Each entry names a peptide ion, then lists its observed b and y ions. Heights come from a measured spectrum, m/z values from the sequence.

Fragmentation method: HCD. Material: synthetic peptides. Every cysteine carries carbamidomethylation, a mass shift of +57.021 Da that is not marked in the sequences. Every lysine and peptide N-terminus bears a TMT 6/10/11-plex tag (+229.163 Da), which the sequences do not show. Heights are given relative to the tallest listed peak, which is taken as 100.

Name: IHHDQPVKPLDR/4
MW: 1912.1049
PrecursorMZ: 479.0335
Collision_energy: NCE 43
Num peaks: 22
175.119 64 y1
240.660 3 b2++
290.146 4 y2
309.190 11 b3++
343.254 98 b1
366.703 49 b4++
403.230 3 y3
429.274 9 y5++
430.732 12 b5++
478.607 2 y10+++
478.808 9 y6++
480.313 100 b2
500.283 28 y4
527.335 32 y7++
591.364 4 y8++
617.372 3 b3
648.877 5 y9++
717.407 1 y10++
732.399 7 b4
857.541 2 y5
860.458 1 b5
1053.662 3 y7

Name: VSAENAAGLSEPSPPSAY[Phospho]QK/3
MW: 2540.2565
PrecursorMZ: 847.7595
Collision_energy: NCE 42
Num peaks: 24
329.239 31 b1
376.276 63 y1
409.704 4 y4++
416.271 26 b2
453.220 10 y5++
487.308 46 b3
501.747 54 y6++
504.334 31 y2
550.273 100 y7++
616.350 60 b4
730.393 85 b5
747.364 34 y3
801.430 50 b6
818.401 24 y4
872.468 38 b7
905.433 33 y5
906.443 14 y15++
929.489 70 b8
1002.486 39 y6
1042.573 15 b9
1099.539 18 y7
1129.605 9 b10
1258.648 6 b11
1283.623 5 y9

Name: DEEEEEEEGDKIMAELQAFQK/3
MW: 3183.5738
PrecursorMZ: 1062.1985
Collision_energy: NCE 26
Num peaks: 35
345.197 17 b1
376.276 23 y1
474.240 9 b2
504.334 20 y2
603.282 8 b3
651.403 19 y3
722.440 21 y4
732.325 8 b4
850.498 19 y5
861.368 8 b5
883.026 100 y11++
889.404 17 b11++
940.539 5 y12++
945.946 43 b12++
963.582 17 y6
969.050 26 y13++
990.410 6 b6
1011.467 36 b13++
1033.571 15 y14++
1092.625 16 y7
1098.093 8 y15++
1111.507 39 b15++
1119.453 7 b7
1162.614 10 y16++
1163.662 12 y8
1168.049 21 b16++
1227.135 8 y17++
1232.078 20 b17++
1248.495 10 b8
1267.596 18 b18++
1294.703 13 y9
1341.131 7 b19++
1356.178 7 y19++
1405.160 5 b20++
1420.544 18 b10

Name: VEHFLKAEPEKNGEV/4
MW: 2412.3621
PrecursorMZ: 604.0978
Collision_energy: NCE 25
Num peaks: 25
118.086 4 y1
298.174 7 b3++
371.708 10 b4++
404.922 13 b6+++
428.250 8 b5++
428.601 8 b7+++
458.281 1 b2
471.615 100 b8+++
501.277 19 y7++
503.966 4 b9+++
546.980 9 b10+++
595.340 13 b3
606.879 3 b6++
642.397 2 b7++
666.066 12 b11+++
704.080 4 b12+++
706.919 28 b8++
723.087 6 b13+++
766.102 14 b14+++
775.451 5 y5
779.946 7 y10++
836.488 6 y11++
910.022 4 y12++
1001.547 22 y7
1201.626 1 y9

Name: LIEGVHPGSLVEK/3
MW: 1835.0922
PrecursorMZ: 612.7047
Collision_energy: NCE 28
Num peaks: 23
343.254 11 b1
376.276 32 y1
439.768 33 b6++
456.338 7 b2
479.792 61 y7++
505.318 57 y2
516.806 9 b8++
548.322 9 y8++
560.322 11 b9++
585.381 12 b3
604.387 48 y3
616.864 8 b10++
626.367 5 y10++
642.402 40 b4
666.398 11 b11++
717.471 18 y4
730.919 5 b12++
741.471 100 b5
747.430 3 y12++
804.503 23 y5
861.524 27 y6
878.530 52 b6
958.577 69 y7

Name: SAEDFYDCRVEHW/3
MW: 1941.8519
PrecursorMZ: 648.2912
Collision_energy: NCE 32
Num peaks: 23
205.097 23 y1
317.202 4 b1
342.156 25 y2
388.239 6 b2
443.703 38 y6++
471.199 3 y3
501.217 2 y7++
517.282 12 b3
570.267 2 y4
582.748 3 y8++
632.309 87 b4
656.282 18 y9++
687.303 18 b9++
726.368 1 y5
736.838 10 b10++
779.377 28 b5
801.359 100 b11++
869.888 50 b12++
886.399 5 y6
942.441 4 b6
1001.426 8 y7
1057.468 20 b7
1164.489 3 y8

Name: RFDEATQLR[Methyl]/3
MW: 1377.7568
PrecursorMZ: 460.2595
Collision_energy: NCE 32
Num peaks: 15
189.135 23 y1
193.639 7 b1++
266.166 3 y4++
267.173 1 b2++
302.219 6 y2
324.687 100 b3++
389.208 11 b4++
424.727 3 b5++
430.277 5 y3
475.251 3 b6++
531.325 6 y4
539.280 8 b7++
595.822 2 b8++
602.362 5 y5
731.405 8 y6

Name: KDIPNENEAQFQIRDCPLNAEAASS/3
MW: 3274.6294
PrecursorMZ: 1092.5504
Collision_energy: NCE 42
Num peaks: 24
106.050 2 y1
193.082 11 y2
294.218 2 b1++
351.731 100 b2++
408.273 22 b3++
456.800 5 b4++
513.821 15 b5++
578.342 20 b6++
587.428 9 b1
635.364 23 b7++
699.885 25 b8++
702.455 63 b2
735.404 14 b9++
799.433 10 b10++
815.539 20 b3
872.967 2 b11++
936.996 2 b12++
1026.635 4 b5
1129.103 4 b15++
1155.677 3 b6
1209.118 1 b16++
1269.720 2 b7
1371.208 1 b19++
1398.763 2 b8